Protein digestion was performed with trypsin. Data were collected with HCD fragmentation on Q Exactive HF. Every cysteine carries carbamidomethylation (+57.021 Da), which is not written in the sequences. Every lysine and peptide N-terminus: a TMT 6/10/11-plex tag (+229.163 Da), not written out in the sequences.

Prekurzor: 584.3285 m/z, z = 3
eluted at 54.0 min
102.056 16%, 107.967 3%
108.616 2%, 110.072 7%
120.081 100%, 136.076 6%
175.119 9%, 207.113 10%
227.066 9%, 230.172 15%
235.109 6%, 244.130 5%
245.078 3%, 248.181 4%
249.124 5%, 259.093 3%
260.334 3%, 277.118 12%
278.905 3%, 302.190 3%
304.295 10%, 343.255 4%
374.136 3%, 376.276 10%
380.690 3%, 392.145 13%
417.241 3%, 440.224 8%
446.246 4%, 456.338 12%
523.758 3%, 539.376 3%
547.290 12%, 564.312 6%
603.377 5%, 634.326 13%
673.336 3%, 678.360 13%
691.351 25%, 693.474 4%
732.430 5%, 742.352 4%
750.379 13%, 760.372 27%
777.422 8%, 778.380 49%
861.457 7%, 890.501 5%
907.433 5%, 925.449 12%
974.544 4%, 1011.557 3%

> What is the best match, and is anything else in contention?
#1 LLM(+15.99)EELVNFIER, probability 0.99

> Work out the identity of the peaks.
| m/z | ion |
|---|---|
| 102.056 | imm. E |
| 120.081 | imm. F |
| 175.119 | y1 |
| 230.172 | intact tag |
| 343.255 | b1 |
| 417.241 | y3 |
| 456.338 | b2 |
| 539.376 | b3-64 |
| 547.290 | y4-17 |
| 564.312 | y4 |
| 603.377 | b3 |
| 678.360 | y5 |
| 732.430 | b4 |
| 777.422 | y6 |
| 861.457 | b5 |
| 890.501 | y7 |
| 974.544 | b6 |

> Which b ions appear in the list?
b1, b2, b3, b4, b5 and b6.

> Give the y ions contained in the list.
y1, y3, y4, y5, y6 and y7.

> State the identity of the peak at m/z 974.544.
The m/z 974.544 peak is b6, meaning the first 6 residues (LLMEEL), charge 1+.

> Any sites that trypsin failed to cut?
No site was missed.